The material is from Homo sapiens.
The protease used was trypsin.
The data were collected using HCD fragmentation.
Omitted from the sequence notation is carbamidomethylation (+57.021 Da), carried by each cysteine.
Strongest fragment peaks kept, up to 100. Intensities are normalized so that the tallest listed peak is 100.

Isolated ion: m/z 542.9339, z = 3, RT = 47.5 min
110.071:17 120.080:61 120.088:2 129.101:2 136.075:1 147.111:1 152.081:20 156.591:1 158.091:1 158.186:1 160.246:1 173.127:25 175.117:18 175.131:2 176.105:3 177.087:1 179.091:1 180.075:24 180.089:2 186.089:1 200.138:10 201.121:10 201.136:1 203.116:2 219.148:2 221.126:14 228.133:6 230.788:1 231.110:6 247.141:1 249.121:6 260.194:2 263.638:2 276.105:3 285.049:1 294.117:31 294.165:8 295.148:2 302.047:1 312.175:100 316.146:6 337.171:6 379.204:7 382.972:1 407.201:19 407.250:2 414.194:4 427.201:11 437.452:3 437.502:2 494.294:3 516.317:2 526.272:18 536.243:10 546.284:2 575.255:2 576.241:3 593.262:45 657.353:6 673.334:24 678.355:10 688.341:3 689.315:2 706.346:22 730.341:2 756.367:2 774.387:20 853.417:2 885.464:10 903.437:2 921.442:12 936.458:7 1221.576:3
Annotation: 175.12 = y1 +R | 312.18 = y2 +H | 156.59 = y2 2+ | 427.20 = y3 +D | 526.27 = y4 +V | 263.64 = y4 2+ | 673.33 = y5 +F | 337.17 = y5 2+ | 774.39 = y6 +T | 921.44 = y7 +F | 546.28 = y9 2+ +GI | 180.08 = b1 +(ac)-H | 294.12 = b2 +N | 407.20 = b3 +I | 536.24 = b4 +E | 593.26 = b5 +G | 706.35 = b6 +I | 853.42 = b7 +F | 158.09 = y1-NH3 | 294.17 = y2-H2O | 295.15 = y2-NH3 | 756.37 = y6-H2O | 903.44 = y7-H2O | 276.11 = b2-H2O | 575.26 = b5-H2O | 576.24 = b5-NH3 | 688.34 = b6-H2O | 689.32 = b6-NH3 | 936.46 = b8-H2O | 152.08 = a1 | 379.20 = a3 | 678.36 = a6 | 200.14 = int. NI-CO | 219.15 = int. FV-CO | 221.13 = int. FT-CO | 228.13 = int. NI | 231.11 = int. FT-H2O | 247.14 = int. FV | 249.12 = int. FT | 414.19 = int. NIEG | 110.07 = Imm-H | 120.08 = Imm-F
Possible peptides: {"(ac)-HNIEGIFTFVDHR": "near certain"}
Theoretical neutral mass: 1625.7950 Da | Share of listed intensity explained: 85% | Cleavages seen: 12 of 12 | Protein: Aryl hydrocarbon receptor nuclear translocator (ARNT, P27540) | Protein positions: 367-379 | Organism: Homo sapiens | Residues whose order the peaks leave open: none